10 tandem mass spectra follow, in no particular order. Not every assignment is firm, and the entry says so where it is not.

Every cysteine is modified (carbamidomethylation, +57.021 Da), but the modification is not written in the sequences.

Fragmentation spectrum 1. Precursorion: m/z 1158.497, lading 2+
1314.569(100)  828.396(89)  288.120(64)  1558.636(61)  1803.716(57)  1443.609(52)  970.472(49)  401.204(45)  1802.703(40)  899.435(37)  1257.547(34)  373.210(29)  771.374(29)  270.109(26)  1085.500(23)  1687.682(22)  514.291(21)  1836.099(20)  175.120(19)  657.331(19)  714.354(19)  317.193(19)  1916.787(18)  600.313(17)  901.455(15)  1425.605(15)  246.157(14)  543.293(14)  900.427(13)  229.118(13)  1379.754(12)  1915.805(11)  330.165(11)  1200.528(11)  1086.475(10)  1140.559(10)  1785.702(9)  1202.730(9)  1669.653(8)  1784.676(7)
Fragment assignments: y1 at 175.120, int(DL) at 229.118, y2 at 246.157, b3-18 at 270.109, b3 at 288.120, y3 at 317.193, int(TDL) at 330.165, a4 at 373.210, b4 at 401.204, b5 at 514.291, y5 at 543.293, y6 at 600.313, y7 at 657.331, y8 at 714.354, y9 at 771.374, y10 at 828.396, y11 at 899.435, y12 at 970.472, y13 at 1085.500, y14 at 1200.528, y15 at 1257.547, y16 at 1314.569, y17-18 at 1425.605, y17 at 1443.609, y18 at 1558.636, y19 at 1687.682, y20 at 1802.703, y20 isotope at 1803.716, y21 at 1915.805
Call: ATDLLDEDEGGDDAAGGGGGPEAAR
Estimated probability: 99%
Bond coverage: 21 of 24
Neutral mass: 2314.979 Da
Residues the ladder does not order: A1-D3, P21-E22

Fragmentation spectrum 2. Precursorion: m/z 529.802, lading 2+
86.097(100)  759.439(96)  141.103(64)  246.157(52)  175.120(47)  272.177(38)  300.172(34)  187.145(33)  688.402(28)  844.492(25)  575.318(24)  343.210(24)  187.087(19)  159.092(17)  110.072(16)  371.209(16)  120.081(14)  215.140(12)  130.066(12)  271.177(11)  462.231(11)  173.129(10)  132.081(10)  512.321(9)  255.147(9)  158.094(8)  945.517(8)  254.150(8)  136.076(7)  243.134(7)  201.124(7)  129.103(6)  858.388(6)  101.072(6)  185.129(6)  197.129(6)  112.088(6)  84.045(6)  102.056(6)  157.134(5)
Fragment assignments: immonium L/I at 86.097, immonium R-17 at 112.088, int(AL-28) at 157.134, y1-17 at 158.094, immonium W at 159.092, y1 at 175.120, int(AL) at 185.129, int(LT-28) at 187.145, int(LT-18) at 197.129, int(LT) at 215.140, y2 at 246.157, a2 at 272.177, b2 at 300.172, b3 at 371.209, y4 at 462.231, y5 at 575.318, y6 at 688.402, y7 at 759.439, y8 at 945.517
Call: LWALLTDAR
Estimated probability: 99%
Bond coverage: 7 of 8
Neutral mass: 1057.589 Da
Residues the ladder does not order: T6-D7

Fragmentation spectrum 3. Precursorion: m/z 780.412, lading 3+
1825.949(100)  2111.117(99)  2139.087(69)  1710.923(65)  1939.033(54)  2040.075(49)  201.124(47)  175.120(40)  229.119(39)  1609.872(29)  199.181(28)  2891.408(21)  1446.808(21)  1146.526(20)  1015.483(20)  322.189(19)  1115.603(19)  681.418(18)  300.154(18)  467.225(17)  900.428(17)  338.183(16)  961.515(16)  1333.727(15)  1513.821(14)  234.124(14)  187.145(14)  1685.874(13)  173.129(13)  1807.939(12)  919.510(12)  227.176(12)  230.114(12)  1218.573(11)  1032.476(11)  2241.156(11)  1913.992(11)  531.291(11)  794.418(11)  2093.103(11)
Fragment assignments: y1 at 175.120, a2 at 201.124, b2 at 229.119, b3 at 300.154, y2 at 338.183, y7 at 919.510, y16-17^2 at 961.515, y11 at 1333.727, y12 at 1446.808, y13 at 1609.872, y14 at 1710.923, y15-18 at 1807.939, y15 at 1825.949, y16 at 1939.033, y17 at 2040.075, y18-18 at 2093.103, y18 at 2111.117
Call: VEATLDTYLTAIETRPQVYR
Estimated probability: 99%
Bond coverage: 11 of 19
Neutral mass: 2338.214 Da
Residues the ladder does not order: V1-E2, T10-E13, T14-V18

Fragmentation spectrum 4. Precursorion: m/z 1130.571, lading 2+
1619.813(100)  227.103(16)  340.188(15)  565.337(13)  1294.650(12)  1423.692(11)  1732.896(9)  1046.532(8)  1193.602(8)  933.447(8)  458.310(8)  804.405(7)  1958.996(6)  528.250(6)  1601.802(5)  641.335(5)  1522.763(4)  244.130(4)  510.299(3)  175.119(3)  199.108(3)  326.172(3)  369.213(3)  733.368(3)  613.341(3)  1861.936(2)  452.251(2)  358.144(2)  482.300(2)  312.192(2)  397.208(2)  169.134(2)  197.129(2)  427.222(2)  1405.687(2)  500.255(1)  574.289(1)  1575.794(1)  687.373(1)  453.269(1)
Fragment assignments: int(PV-28) at 169.134, y1 at 175.119, int(PV) at 197.129, int(PE-28) at 199.108, int(PE) at 227.103, int(PVE) at 326.172, int(PEL) at 340.188, int(MPE) at 358.144, int(PVET) at 427.222, y4 at 458.310, a5 at 500.255, b5 at 528.250, int(PVETF) at 574.289, a6 at 613.341, b6 at 641.335, int(PVETFI) at 687.373, y6 at 733.368, y7 at 804.405, y8 at 933.447, y9 at 1046.532, y10 at 1193.602, y11 at 1294.650, y12-18 at 1405.687, y12 at 1423.692, y13 at 1522.763, y14-18 at 1601.802, y14 at 1619.813, y15 at 1732.896, y16 at 1861.936, y17 at 1958.996
Call: LGMPELPVETFIEACDALVR
Estimated probability: 99%
Bond coverage: 14 of 19
Neutral mass: 2259.127 Da
Residues the ladder does not order: L1-M3, C15-D16, A17-V19

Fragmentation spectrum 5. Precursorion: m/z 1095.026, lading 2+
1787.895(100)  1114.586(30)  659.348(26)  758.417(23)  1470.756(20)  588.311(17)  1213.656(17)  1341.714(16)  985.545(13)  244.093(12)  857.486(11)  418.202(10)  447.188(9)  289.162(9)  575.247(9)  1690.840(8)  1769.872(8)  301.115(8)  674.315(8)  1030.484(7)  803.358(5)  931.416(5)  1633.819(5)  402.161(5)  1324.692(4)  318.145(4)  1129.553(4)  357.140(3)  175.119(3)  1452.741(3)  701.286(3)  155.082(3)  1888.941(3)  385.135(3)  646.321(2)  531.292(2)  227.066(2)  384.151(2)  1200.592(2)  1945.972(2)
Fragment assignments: int(PG) at 155.082, y1 at 175.119, b2-17 at 227.066, b2 at 244.093, y3 at 289.162, b3 at 301.115, int(PGY) at 318.145, b4-18 at 384.151, b4-17 at 385.135, b4 at 402.161, y4 at 418.202, int(PGYE) at 447.188, y5 at 531.292, int(PGYEQ) at 575.247, y6 at 588.311, y7 at 659.348, int(PGYEQV) at 674.315, b7-18 at 701.286, y8 at 758.417, y9 at 857.486, y10 at 985.545, y11 at 1114.586, y12 at 1213.656, y13-17 at 1324.692, y13 at 1341.714, y14-18 at 1452.741, y14 at 1470.756, y15 at 1633.819, y16 at 1690.840, y17-18 at 1769.872, y17 at 1787.895, y18 at 1888.941, y19 at 1945.972
Call: DQGTPGYEQVEQVVAGLEGGR
Estimated probability: 99%
Bond coverage: 18 of 20
Neutral mass: 2188.037 Da
Residues the ladder does not order: D1-Q2

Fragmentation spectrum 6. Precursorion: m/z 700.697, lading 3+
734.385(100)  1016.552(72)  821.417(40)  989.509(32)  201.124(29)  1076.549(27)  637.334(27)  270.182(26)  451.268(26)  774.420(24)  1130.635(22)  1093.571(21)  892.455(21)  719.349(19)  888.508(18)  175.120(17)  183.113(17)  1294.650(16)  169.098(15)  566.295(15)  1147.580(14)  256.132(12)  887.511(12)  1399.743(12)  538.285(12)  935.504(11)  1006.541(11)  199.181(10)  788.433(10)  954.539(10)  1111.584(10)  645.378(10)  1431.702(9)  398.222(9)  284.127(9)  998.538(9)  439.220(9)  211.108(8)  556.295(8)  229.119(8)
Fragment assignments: int(PA) at 169.098, y1 at 175.120, a2 at 201.124, b2-18 at 211.108, b2 at 229.119, int(ASP) at 256.132, int(PAD) at 284.127, int(LHF) at 398.222, b4-18 at 439.220, y3 at 451.268, b5-18 at 538.285, b5 at 556.295, y4 at 566.295, y5 at 637.334, y6 at 734.385, b7-18 at 788.433, y7 at 821.417, y8 at 892.455, b8-18 at 935.504, y9 at 989.509, b9-18 at 1006.541, y10 at 1076.549, b10-18 at 1093.571, b10 at 1111.584, y11 at 1147.580, y12 at 1294.650, y13 at 1431.702
Call: EVDLVLHFASPASPADYLR
Estimated probability: 99%
Bond coverage: 14 of 18
Neutral mass: 2099.069 Da
Residues the ladder does not order: E1-V2, D3-V5, Y17-L18

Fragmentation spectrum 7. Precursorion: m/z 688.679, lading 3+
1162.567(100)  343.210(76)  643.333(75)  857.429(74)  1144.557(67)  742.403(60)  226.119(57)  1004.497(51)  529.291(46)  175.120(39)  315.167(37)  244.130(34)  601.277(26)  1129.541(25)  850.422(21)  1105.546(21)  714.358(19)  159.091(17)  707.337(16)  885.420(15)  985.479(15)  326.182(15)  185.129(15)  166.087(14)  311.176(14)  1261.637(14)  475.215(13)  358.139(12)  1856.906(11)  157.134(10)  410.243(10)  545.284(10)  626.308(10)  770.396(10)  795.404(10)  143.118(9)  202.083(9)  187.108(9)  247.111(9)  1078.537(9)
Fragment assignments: int(AL-28) at 157.134, immonium W at 159.091, y1 at 175.120, int(AL) at 185.129, int(SV) at 187.108, int(SN) at 202.083, b3-18 at 226.119, b3 at 244.130, b4 at 315.167, y3-17 at 326.182, y3 at 343.210, b5-18 at 410.243, y4 at 529.291, y5-17 at 626.308, y5 at 643.333, y6 at 742.403, y7 at 857.429, y8 at 1004.497, y9 at 1105.546, y10-18 at 1144.557, y10 at 1162.567, y11 at 1261.637
Call: GSVALSSSNVGTFDVNWPAR
Estimated probability: 99%
Bond coverage: 12 of 19
Neutral mass: 2063.015 Da
Residues the ladder does not order: G1-V3, L5-N9, P18-A19

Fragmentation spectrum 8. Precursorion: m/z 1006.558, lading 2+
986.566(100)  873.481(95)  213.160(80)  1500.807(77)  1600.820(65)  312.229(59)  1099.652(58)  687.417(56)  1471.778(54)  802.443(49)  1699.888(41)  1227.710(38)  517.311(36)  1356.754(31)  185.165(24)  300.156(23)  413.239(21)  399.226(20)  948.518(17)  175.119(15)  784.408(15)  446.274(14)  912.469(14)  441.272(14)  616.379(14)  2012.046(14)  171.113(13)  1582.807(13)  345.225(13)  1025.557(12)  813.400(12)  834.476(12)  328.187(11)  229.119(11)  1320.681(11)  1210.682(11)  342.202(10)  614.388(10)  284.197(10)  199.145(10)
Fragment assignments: int(AV) at 171.113, y1 at 175.119, a2 at 185.165, int(VV) at 199.145, b2 at 213.160, int(VE) at 229.119, int(LAD) at 300.156, b3 at 312.229, int(VVE) at 328.187, y3 at 345.225, int(LLAD) at 413.239, int(LVVE) at 441.272, y4 at 446.274, y5 at 517.311, y6 at 616.379, y7 at 687.417, b7 at 784.408, y8 at 802.443, y9 at 873.481, b8 at 912.469, y10 at 986.566, b9 at 1025.557, y11 at 1099.652, y12-17 at 1210.682, y12 at 1227.710, y13 at 1356.754, y14 at 1471.778, y15-18 at 1582.807, y15 at 1600.820, y16 at 1699.888
Call: VLVVEDEQLLADAVATGLR as its M+1 isotope
Estimated probability: 90%
Bond coverage: 16 of 18
Neutral mass: 2011.101 Da (M+1 peak)
Residues the ladder does not order: V1-L2, G17-L18

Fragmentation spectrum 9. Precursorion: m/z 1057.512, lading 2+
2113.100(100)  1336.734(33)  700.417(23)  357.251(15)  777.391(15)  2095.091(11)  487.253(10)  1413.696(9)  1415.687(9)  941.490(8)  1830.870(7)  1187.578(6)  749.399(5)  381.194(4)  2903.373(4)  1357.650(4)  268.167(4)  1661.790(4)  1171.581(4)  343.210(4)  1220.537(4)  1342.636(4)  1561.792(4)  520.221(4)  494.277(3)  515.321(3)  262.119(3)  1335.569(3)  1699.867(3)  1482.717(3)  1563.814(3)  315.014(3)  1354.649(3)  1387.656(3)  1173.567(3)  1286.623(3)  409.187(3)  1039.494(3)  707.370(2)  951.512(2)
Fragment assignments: y3 at 343.210, y9 at 941.490, y11 at 1171.581, y12 at 1357.650
Call: LLGTDEQWTEPAAMLDPAR
Estimated probability: 60%
Neutral mass: 2113.009 Da

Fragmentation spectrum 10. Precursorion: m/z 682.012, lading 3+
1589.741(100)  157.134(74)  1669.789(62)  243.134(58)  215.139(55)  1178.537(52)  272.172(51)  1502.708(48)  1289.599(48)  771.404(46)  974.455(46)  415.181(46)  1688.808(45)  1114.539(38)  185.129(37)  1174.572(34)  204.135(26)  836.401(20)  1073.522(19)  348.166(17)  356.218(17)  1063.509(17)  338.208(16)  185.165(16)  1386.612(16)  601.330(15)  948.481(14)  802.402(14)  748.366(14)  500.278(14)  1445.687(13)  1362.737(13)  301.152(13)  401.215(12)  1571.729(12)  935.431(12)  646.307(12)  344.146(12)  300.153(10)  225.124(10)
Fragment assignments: y2 at 204.135, a2 at 215.139, b2-18 at 225.124, b2 at 243.134, y3-18 at 301.152, b3-18 at 338.208, b3 at 356.218, y6 at 646.307, y7 at 802.402, y17-17^2 at 836.401, y9 at 974.455, y10 at 1073.522, y11 at 1174.572, y12 at 1289.599, y14 at 1445.687, y15 at 1502.708, y16-18 at 1571.729, y16 at 1589.741, y17 at 1688.808
Call: ELIVSGGVDTVGDRPETDGK
Estimated probability: 99%
Bond coverage: 12 of 19
Neutral mass: 2043.014 Da
Residues the ladder does not order: E1-L2, G7-V8, G12-D13, P15-D18, G19-K20

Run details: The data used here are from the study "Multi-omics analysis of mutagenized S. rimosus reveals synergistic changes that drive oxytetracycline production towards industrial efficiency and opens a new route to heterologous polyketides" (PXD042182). Sample: Streptomyces rimosus subsp. rimosus. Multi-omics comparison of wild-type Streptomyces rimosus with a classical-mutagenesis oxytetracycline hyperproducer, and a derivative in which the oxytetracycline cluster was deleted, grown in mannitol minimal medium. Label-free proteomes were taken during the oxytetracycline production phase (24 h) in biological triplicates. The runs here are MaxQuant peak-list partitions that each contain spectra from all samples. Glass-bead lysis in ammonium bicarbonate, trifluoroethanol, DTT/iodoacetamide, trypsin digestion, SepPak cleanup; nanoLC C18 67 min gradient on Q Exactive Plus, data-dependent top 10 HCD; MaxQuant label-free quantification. Proteins were proteolysed with trypsin. The peak lists were processed by MaxQuant, which moves fragments of known charge to their 1+ m/z.